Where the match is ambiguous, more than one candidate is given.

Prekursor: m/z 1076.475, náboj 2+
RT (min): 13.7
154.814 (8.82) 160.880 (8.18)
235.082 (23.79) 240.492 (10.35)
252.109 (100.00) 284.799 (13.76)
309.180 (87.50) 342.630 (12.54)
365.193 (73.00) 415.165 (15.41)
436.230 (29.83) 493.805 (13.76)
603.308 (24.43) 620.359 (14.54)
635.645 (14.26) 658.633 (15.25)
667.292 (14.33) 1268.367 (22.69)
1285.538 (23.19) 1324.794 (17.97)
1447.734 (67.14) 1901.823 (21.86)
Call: NHLAC(cam)ASLGSMYEDGDGVQK - fairly high
Mods: carbamidomethylation on C5 | Bond coverage: 6 of 19 | Order not shown by the fragments: N1-H2, C5-A6, S7-L8, G9-D14, G15-K20
Peaks accounted for: {"252.109": "b2", "365.193": "b3", "436.230": "b4", "603.308": "y6", "235.082": "b2-NH3", "1285.538": "y12", "667.292": "b6"}

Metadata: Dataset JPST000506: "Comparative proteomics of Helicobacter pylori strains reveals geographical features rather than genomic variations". Recorded for this sample: organism: Helicobacter pylori. enzyme=trypsin.